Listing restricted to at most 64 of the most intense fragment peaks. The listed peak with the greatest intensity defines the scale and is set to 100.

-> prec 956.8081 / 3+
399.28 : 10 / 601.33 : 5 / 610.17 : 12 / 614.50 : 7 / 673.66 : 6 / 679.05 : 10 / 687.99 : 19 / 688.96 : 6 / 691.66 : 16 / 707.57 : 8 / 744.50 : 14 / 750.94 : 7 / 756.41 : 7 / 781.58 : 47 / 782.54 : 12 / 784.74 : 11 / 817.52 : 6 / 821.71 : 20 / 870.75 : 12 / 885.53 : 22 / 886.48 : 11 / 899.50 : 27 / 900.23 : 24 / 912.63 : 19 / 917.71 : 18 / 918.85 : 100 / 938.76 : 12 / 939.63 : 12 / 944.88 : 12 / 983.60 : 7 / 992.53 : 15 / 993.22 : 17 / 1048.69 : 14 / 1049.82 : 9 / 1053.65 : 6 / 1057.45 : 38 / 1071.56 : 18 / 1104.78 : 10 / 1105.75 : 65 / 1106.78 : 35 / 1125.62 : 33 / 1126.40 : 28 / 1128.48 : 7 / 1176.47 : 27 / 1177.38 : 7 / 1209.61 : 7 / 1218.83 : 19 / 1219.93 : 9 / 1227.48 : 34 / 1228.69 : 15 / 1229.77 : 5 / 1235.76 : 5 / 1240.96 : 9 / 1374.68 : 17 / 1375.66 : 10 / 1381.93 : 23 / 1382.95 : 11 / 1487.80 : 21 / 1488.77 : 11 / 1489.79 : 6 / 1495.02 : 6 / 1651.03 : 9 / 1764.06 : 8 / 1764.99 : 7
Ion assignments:
ion	m/z
y3	399.28
y7	781.58
y8	917.71
y9	1048.69
y10	1105.75
y11	1218.83
y11^2	610.17
y12	1381.93
y12^2	691.66
y13	1495.02
y14^2	821.71
y18^2	992.53
y19^2	1057.45
y20^2	1125.62
y20^3	750.94
y21^2	1176.47
y21^3	784.74
y22^2	1240.96
y25^3	918.85
b7	756.41
b8	885.53
b10	1071.56
b11	1128.48
b12	1227.48
b12^2	614.50
b13	1374.68
b13^2	687.99
b14	1487.80
b14^2	744.50
b23^2	1235.76
y18-H2O^2	983.60
b6-H2O	601.33
b10-H2O	1053.65
b12-H2O	1209.61
b13-H2O^2	679.05
y7 isotope	782.54
b8 isotope	886.48
y9 isotope	1049.82
y10 isotope	1106.78
y11 isotope	1219.93
b13 isotope	1375.66
y12 isotope	1382.95
b14 isotope	1488.77
Interpretation: DGSEETHEADGVFIYIGMK[Label:13C(6)15N(2)]PLTAPFK[Label:13C(6)15N(2)]
Confidence: 99%
Competing matches: n/a
PTMs: a heavy SILAC label on K19 and a heavy SILAC label on K26
Mass error: +0.1 ppm
Share of listed intensity explained: 76%
Backbone bonds with an ion: 17 of 25
Protein match: Thioredoxin reductase (trxB, P66010)
Position in protein: 223-248

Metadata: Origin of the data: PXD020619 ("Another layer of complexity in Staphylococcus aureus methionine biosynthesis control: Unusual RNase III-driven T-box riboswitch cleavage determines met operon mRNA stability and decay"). The sample analysed here came from Staphylococcus aureus subsp. aureus str. Newman. Sample details: strain: Newman; material: cells; medium: chemically defined medium without methionine; treatment: methionine addition after methionine deprivation; dose: 10 mM methionine. Proteolysis was carried out with trypsin. Fragment m/z values are accurate only to about 0.5.